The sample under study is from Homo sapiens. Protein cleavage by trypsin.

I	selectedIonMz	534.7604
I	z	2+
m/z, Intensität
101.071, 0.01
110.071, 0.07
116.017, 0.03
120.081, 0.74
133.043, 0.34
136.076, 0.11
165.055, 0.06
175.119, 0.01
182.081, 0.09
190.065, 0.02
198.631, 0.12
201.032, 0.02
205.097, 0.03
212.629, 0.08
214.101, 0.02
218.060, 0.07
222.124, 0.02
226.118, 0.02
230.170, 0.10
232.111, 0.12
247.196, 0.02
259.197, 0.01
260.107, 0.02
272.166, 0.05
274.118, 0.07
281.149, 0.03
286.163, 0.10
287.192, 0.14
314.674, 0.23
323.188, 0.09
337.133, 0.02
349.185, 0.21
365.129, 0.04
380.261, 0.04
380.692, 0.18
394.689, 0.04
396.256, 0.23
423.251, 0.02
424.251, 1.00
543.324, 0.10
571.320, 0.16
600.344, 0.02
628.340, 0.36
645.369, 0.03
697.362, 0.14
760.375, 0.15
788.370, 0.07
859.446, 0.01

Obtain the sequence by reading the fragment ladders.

In neutral form, the 2+ precursor at m/z 534.7604 has a mass of 1067.506 Da.

b ions in order from the N-terminus, measured from a proton (1.007):
b1 287.192: +286.185 = G with the terminal +229.16
b2 424.251: +137.059 = H
b3 571.320: +147.069 = F
b4 628.340: +57.020 = G
b5 788.370: +160.030 = C(+57.02)
From the last b ion to the whole peptide (MH+, less water): 262.13 = tentatively V + Y, order unknown

Combined: [TMT6plex]-GHFGC[Carbamidomethyl][262.13 Da]. These steps give only the mass of each gap.

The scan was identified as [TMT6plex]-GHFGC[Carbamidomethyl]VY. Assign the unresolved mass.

VY accounts for the 262.13 gap (calc. 262.132).
The peptide's calculated mass is 1067.506 Da.

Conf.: secure, 98%
Ion assignments: 110.07 Imm-H, 120.08 Imm-F, 133.04 Imm-C(cam), 136.08 Imm-Y, 182.08 y1, 190.07 int. GC[Carbamidomethyl]-CO, 205.10 int. FG, 218.06 int. GC[Carbamidomethyl], 230.17 tag ion, 232.11 int. C[Carbamidomethyl]V-CO, 259.20 a1, 260.11 int. C[Carbamidomethyl]V, 281.15 y2, 287.19 b1, 314.67 b4++, 365.13 int. FGC[Carbamidomethyl], 394.69 b5++, 396.26 a2, 424.25 b2, 543.32 a3, 571.32 b3, 600.34 a4, 628.34 b4, 760.38 a5, 788.37 b5